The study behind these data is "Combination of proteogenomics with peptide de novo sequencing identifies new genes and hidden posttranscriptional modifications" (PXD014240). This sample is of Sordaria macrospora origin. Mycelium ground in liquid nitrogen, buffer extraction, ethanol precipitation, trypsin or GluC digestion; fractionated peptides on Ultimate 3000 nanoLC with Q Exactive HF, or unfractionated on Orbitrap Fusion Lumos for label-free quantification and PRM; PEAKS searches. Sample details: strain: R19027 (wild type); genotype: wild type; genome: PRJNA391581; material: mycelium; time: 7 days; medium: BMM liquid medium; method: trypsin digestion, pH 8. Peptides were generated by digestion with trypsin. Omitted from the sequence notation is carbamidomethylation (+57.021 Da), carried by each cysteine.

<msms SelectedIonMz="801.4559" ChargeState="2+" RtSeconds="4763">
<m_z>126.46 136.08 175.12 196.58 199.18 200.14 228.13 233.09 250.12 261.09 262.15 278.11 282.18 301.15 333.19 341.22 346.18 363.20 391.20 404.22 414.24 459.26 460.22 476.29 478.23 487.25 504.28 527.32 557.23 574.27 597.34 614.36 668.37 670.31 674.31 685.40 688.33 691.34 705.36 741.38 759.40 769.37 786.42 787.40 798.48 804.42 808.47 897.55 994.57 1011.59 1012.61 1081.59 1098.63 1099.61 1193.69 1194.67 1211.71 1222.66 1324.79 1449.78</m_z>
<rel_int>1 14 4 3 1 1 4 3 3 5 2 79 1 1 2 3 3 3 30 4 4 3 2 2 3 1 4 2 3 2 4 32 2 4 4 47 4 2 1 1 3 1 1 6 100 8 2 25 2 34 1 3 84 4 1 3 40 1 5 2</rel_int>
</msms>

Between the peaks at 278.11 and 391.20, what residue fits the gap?
The gap comes to 113.09. The residue that fits is leucine or isoleucine (L/I), residue mass 113.08.

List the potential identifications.
YNILSNVIAPIAASR (99%)

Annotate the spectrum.
175.12 → y1 +R
262.15 → y2 +S
333.19 → y3 +A
404.22 → y4 +A
614.36 → y6 +PI
685.40 → y7 +A
798.48 → y8 +I
897.55 → y9 +V
1011.59 → y10 +N
1098.63 → y11 +S
1211.71 → y12 +L
1324.79 → y13 +I
278.11 → b2 +YN
391.20 → b3 +I
504.28 → b4 +L
705.36 → b6 +SN
804.42 → b7 +V
597.34 → y6-NH3
668.37 → y7-NH3
994.57 → y10-NH3
1081.59 → y11-NH3
1193.69 → y12-H2O
261.09 → b2-NH3
487.25 → b4-NH3
688.33 → b6-NH3
786.42 → b7-H2O
787.40 → b7-NH3
250.12 → a2
363.20 → a3
476.29 → a4
200.14 → internal-NI-CO
228.13 → internal-NI
282.18 → internal-IAP
301.15 → internal-SNV
341.22 → internal-NIL
414.24 → internal-LSNV
136.08 → immonium Y

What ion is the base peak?
Identity of m/z 798.48: y8 - the last 8 residues (IAPIAASR), charge 1+.

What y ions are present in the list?
y1, y2, y3, y4, y6, y7, y8, y9, y10, y11, y12 and y13.